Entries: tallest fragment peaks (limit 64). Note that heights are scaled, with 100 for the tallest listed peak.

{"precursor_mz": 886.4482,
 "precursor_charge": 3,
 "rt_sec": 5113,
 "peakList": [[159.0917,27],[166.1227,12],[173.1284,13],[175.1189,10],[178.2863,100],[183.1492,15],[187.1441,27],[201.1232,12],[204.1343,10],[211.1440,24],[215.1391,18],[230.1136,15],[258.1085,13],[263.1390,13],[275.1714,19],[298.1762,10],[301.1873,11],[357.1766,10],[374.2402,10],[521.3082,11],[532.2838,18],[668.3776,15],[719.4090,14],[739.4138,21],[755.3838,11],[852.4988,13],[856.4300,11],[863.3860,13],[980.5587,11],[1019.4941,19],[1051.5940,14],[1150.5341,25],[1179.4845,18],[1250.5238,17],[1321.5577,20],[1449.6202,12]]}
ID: TITVQDAAEFDWTQAQLAFFVAGK
Match probability: 0.90
Could also be: none in contention
Modifications: none
Monoisotopic mass: 2656.3173 Da
Error: +2.1 ppm
Bonds covered: 10 of 23
Protein match: USG-1 protein (usg, P08390)
Species: Escherichia coli
Observed mass: 2656.323 Da
Annotation: imm(W) at 159.09 | a(2) at 187.14 | y(2) at 204.13 | b(2) at 215.14 | int DAA at 258.11 | y(3) at 275.17 | b(3)-H2O at 298.18 | y(4) at 374.24 | y(5) at 521.31 | y(6) at 668.38 | y(7) at 739.41 | y(8) at 852.50 | y(15)-NH3^2 at 856.43 | y(9) at 980.56 | y(10) at 1051.59

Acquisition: Origin (species): Escherichia coli. Recorded for this sample: run type: fraction series; strain: K12; material: affinity pull-down eluate from cell lysate; genotype: SPA-tagged yacL; treatment: anti-FLAG pull-down, bait YacL; extract: sulfo-SDA crosslinked tryptic peptides, peptide size exclusion fraction; fraction: SEC fraction 07. Digestion: trypsin. Measurements were performed with Orbitrap Fusion Lumos as the instrument.